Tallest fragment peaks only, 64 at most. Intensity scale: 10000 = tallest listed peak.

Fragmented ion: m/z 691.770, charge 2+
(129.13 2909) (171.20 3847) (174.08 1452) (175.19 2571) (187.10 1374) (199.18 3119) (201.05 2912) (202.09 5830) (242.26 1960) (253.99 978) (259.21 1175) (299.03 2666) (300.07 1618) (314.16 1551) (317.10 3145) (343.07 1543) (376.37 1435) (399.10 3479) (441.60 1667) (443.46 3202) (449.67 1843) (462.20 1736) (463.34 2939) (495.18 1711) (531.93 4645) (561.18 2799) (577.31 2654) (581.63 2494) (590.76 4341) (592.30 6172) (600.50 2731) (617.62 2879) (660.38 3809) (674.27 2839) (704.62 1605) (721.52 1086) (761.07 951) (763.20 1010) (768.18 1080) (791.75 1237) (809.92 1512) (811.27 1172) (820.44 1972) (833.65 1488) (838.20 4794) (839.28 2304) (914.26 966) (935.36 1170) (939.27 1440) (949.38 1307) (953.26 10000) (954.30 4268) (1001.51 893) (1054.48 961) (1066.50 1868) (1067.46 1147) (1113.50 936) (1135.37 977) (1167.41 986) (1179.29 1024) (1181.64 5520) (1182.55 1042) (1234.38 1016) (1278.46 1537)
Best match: NSDLDDMEQC[Carbamidomethyl]R, 0.99
Calculated mass: 1381.5238 Da | Intensity explained: 42% | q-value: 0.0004 | Taxon: Danio rerio | Neutral mass: 1381.525 Da | Order taken from the database: N1-S2, Q9-C10
Explained peaks:
* 174.08 = a2
* 175.19 = y1
* 202.09 = b2
* 299.03 = b3-H2O
* 317.10 = b3
* 463.34 = y3
* 592.30 = y4
* 660.38 = b6
* 820.44 = y6-H2O
* 838.20 = y6
* 839.28 = y6 iso1
* 935.36 = y7-H2O
* 953.26 = y7
* 954.30 = y7 iso1
* 1066.50 = y8
* 1067.46 = y8 iso1
* 1181.64 = y9
* 1182.55 = y9 iso1

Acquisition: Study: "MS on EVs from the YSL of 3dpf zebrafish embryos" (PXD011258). Organism(s): Danio rerio. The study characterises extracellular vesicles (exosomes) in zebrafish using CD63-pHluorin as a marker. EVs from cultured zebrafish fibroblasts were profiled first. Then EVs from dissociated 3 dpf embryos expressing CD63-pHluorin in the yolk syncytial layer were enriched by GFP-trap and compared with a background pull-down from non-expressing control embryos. Conditions of this sample: material: extracellular vesicles. The digest was prepared with trypsin. Instrument and fragmentation method: LTQ Orbitrap, HCD. MS2 resolution: low (0.5 m/z tolerance).